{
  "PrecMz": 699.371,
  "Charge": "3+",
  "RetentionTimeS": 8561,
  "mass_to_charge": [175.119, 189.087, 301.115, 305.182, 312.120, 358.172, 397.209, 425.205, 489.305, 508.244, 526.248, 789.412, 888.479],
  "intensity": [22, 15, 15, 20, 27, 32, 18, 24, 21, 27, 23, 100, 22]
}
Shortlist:
* (pyro)-QAEITQQIAEIVGGADALASK [90%]
Explained intensity: 90%; Cleavages seen: 7 of 20; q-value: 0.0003
Marked peaks: internal GGAD 301.115 | y3 305.182 | b3 312.120 | internal TQQ 358.172 | a4 397.209 | b4 425.205 | y5 489.305 | b5-H2O 508.244 | b5 526.248 | y9 789.412 | y10 888.479

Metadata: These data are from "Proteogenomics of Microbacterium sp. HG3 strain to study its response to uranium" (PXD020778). Material from Microbacterium sp. was analysed. Recorded for this sample: strain: HG3. Digestion protease: trypsin. Measurements were performed with Q Exactive HF as the instrument.